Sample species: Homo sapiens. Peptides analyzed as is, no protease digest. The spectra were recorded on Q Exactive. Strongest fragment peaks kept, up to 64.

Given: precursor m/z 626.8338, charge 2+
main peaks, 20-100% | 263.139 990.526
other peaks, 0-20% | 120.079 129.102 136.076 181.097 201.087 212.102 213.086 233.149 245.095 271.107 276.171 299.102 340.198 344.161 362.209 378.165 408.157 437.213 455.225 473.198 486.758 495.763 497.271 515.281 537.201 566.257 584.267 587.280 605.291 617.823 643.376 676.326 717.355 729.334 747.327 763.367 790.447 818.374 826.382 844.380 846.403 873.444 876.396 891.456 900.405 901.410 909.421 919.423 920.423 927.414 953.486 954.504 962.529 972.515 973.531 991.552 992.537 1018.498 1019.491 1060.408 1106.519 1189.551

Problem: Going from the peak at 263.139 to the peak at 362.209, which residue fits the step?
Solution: Here the gap is 99.070, a match for valine (V) with its residue mass of 99.068.

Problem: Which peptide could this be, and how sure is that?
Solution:
* EAFKEASKVPF: 99%

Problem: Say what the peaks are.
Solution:
ion	m/z
F immonium	120.079
b2	201.087
y2	263.139
internal FK	276.171
y3	362.209
b9-H2O++	486.758
b9++	495.763
b5-H2O	587.280
b5	605.291
precursor-H2O++	617.823
b6	676.326
b7	763.367
b8-H2O	873.444
b8	891.456
a9	962.529
b9-H2O	972.515
b9	990.526
Likely co-fragmented peptide: M(+15.99)PYEPNKDPF/2 at m/z 627.28, with b2 245.095, y3 378.165, b3 408.157, b4 537.201, y6 717.355, y7 846.403, b7 876.396, y9 1106.519